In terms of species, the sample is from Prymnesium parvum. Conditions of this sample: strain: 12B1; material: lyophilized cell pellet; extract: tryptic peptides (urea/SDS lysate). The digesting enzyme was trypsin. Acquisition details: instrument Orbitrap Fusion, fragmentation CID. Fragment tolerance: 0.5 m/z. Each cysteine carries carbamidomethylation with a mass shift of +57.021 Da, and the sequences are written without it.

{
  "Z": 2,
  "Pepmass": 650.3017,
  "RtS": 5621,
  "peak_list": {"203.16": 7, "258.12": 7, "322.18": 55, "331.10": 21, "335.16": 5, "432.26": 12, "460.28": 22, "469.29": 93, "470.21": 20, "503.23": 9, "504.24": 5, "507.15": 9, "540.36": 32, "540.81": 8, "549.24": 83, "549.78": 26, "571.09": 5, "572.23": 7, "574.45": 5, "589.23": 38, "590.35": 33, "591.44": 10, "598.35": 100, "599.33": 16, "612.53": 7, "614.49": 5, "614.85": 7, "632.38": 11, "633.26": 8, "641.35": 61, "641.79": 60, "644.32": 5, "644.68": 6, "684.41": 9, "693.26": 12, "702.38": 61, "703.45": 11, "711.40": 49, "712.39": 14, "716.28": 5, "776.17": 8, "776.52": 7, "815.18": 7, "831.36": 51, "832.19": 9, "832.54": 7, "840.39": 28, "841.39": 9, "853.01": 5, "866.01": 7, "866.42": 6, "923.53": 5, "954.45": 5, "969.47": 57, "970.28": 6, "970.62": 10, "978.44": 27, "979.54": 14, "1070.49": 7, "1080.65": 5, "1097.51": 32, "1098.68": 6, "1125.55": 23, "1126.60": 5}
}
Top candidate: AMQEELEFFR
Match probability: 99%
PTMs: none
Calculated mass: 1298.5965 Da
Backbone bonds with an ion: 9 of 9
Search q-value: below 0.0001
Protein: C2 domain-containing protein (AB1Y20_010503, A0AB34IRB0)
Location: 592-601
Species: Prymnesium parvum
Measured neutral mass: 1298.589 Da
Residues the ladder does not order: none
Identified fragments:
598.35 y4
469.29 y3
549.24 y8++
702.38 b6
641.35 p-H2O++
969.47 y7
322.18 y2
831.36 b7
711.40 y5
589.23 b5
1097.51 y8
840.39 y6
978.44 b8
1125.55 b9
460.28 b4
331.10 b3
470.21 y3 iso1
599.33 y4 iso1
712.39 y5 iso1
979.54 b8 iso1
432.26 a4
703.45 b6 iso1
841.39 y6 iso1
832.19 b7 iso1
684.41 b6-H2O
203.16 b2
572.23 b5-NH3
614.85 y9++
1098.68 y8 iso1
970.28 y7 iso1
1126.60 b9 iso1